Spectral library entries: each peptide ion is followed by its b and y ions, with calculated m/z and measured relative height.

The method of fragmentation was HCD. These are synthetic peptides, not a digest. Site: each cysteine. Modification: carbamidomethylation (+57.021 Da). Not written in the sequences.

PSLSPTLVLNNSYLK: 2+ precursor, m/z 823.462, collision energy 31
147.113 / 11.0 (y1)
185.092 / 36.0 (b2)
260.197 / 14.0 (y2)
298.176 / 24.0 (b3)
385.208 / 50.0 (b4)
423.260 / 3.0 (y3)
482.261 / 3.0 (b5)
510.292 / 3.0 (y4)
583.309 / 3.0 (b6)
624.335 / 9.0 (y5)
631.361 / 21.0 (y11 2+)
674.877 / 2.0 (y12 2+)
696.393 / 9.0 (b7)
738.378 / 19.0 (y6)
795.461 / 10.0 (b8)
851.462 / 44.0 (y7)
908.545 / 2.0 (b9)
950.531 / 30.0 (y8)
1022.588 / 2.0 (b10)
1063.615 / 12.0 (y9)
1164.662 / 11.0 (y10)
1223.663 / 2.0 (b12)
1261.715 / 100.0 (y11)
1348.747 / 32.0 (y12)
1461.831 / 9.0 (y13)
1548.863 / 6.0 (y14)

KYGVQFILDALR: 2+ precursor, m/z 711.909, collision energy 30
175.119 / 18.0 (y1)
288.203 / 3.0 (y2)
292.166 / 21.0 (b2)
349.187 / 7.0 (b3)
359.240 / 56.0 (y3)
448.255 / 18.0 (b4)
474.267 / 15.0 (y4)
475.279 / 3.0 (b8 2+)
576.314 / 9.0 (b5)
587.351 / 23.0 (y5)
647.861 / 6.0 (y11 2+)
700.435 / 34.0 (y6)
723.382 / 9.0 (b6)
836.466 / 11.0 (b7)
847.504 / 58.0 (y7)
949.551 / 6.0 (b8)
975.562 / 80.0 (y8)
1064.578 / 17.0 (b9)
1074.631 / 15.0 (y9)
1131.652 / 100.0 (y10)
1135.615 / 6.0 (b10)
1248.699 / 4.0 (b11)
1294.715 / 59.0 (y11)

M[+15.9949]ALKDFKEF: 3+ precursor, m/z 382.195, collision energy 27
166.086 / 100.0 (y1)
219.080 / 9.0 (b2)
230.633 / 1.0 (b4 2+)
285.650 / 4.0 (y4 2+)
288.147 / 2.0 (b5 2+)
295.129 / 5.0 (y2)
332.164 / 7.0 (b3)
343.163 / 3.0 (y5 2+)
407.211 / 54.0 (y6 2+)
423.224 / 56.0 (y3)
425.728 / 5.0 (b7 2+)
463.753 / 52.0 (y7 2+)
499.271 / 45.0 (y8 2+)
570.292 / 35.0 (y4)
575.286 / 4.0 (b5)
685.319 / 39.0 (y5)
722.354 / 2.0 (b6)
813.414 / 17.0 (y6)
850.449 / 2.0 (b7)

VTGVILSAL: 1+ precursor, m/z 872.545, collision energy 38
132.102 / 4.0 (y1)
201.123 / 30.0 (b2)
203.139 / 7.0 (y2)
258.145 / 100.0 (b3)
290.171 / 4.0 (y3)
357.213 / 41.0 (b4)
470.297 / 9.0 (b5)

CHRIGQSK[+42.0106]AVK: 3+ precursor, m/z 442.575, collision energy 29
147.113 / 85.0 (y1)
227.603 / 13.0 (b3 2+)
246.181 / 17.0 (y2)
298.097 / 22.0 (b2)
312.655 / 8.0 (b5 2+)
317.218 / 19.0 (y3)
376.685 / 7.0 (b6 2+)
420.201 / 23.0 (b7 2+)
454.198 / 7.0 (b3)
487.324 / 5.0 (y4)
505.253 / 96.0 (b8 2+)
514.814 / 66.0 (y9 2+)
540.772 / 100.0 (b9 2+)
567.282 / 7.0 (b4)
574.356 / 31.0 (y5)
583.344 / 72.0 (y10 2+)
590.306 / 13.0 (b10 2+)
759.436 / 19.0 (y7)
839.394 / 9.0 (b7)
1080.537 / 7.0 (b9)

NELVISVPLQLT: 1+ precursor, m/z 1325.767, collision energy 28
244.093 / 4.0 (b2)
357.177 / 18.0 (b3)
361.208 / 5.0 (y3)
456.245 / 33.0 (b4)
569.329 / 13.0 (b5)
571.345 / 100.0 (y5)
656.361 / 8.0 (b6)
670.413 / 9.0 (y6)
755.430 / 6.0 (b7)
757.445 / 3.0 (y7)
870.529 / 2.0 (y8)
1206.709 / 2.0 (b11)